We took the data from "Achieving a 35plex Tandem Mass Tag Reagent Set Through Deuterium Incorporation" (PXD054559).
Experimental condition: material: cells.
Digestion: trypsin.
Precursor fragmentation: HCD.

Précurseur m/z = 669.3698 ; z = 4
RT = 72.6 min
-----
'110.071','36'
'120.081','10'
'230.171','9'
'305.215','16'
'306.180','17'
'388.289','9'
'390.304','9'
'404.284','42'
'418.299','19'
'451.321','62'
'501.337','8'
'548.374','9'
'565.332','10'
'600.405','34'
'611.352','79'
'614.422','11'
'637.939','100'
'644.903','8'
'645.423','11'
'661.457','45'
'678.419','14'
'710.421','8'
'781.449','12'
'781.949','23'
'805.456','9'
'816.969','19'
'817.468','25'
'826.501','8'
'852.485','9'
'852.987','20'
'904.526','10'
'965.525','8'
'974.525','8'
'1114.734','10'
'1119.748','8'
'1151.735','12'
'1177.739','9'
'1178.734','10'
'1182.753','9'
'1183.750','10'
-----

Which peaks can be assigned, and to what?
y(2) = 611.35, y(1) = 451.32, b(1) = 404.28, imm(H) = 110.07, b(3) = 600.41, b(13)++ isotope = 817.47, b(13)++ = 816.97, y(2)++ = 306.18, whole tag = 305.22, b(12)++ = 781.45, b(8) = 1151.74, b(14)++ = 852.49, b(5) = 826.50, y(3) = 710.42, b(9)++ = 644.90, b(2) = 501.34

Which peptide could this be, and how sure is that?
[+304.2071]-VPVPEVLLHSEGAASSSVC[+57.0215]K[+304.2071] (very likely)

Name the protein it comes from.
Integrator complex subunit 1 (INTS1, Q8N201), residues 1815 to 1834.

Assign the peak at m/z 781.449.
m/z 781.449 corresponds to b(12)++, i.e. the first 12 residues (VPVPEVLLHSEG), charge 2+.

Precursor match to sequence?
Using the theoretical m/z of 669.3737, one obtains an error of -5.8 ppm.